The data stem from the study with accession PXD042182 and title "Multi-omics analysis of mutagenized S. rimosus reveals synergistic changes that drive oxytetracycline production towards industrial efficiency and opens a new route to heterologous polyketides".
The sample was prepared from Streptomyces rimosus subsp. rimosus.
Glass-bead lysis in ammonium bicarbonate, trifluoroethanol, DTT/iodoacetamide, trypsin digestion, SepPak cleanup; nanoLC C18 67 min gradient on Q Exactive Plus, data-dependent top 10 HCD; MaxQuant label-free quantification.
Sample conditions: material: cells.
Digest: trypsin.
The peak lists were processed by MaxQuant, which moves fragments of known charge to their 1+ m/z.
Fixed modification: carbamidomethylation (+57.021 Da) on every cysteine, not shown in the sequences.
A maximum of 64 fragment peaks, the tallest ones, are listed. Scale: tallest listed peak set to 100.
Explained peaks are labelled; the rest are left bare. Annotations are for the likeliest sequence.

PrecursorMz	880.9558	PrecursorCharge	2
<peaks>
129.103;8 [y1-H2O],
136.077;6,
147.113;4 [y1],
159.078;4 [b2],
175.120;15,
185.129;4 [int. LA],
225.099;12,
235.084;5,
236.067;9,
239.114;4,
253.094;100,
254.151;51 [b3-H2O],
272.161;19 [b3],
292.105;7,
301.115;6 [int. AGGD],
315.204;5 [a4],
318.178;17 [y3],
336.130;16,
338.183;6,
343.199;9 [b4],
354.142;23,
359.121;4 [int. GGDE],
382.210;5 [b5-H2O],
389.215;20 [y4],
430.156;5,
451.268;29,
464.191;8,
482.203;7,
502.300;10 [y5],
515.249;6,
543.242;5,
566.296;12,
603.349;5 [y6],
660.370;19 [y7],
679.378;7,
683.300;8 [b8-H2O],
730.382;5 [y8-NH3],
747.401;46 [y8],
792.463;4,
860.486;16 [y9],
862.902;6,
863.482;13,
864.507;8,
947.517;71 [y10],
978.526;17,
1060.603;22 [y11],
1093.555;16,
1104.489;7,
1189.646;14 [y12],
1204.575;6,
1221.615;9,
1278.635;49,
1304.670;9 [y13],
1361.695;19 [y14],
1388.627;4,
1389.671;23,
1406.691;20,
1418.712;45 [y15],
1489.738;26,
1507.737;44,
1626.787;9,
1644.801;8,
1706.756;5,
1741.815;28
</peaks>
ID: GTLAGGDEISISGTLAGNK
Certainty: 99%
Modifications: none
Calculated monoisotopic mass: 1759.8952 Da
Mass error: +1.0 ppm
Share of listed intensity explained: 43%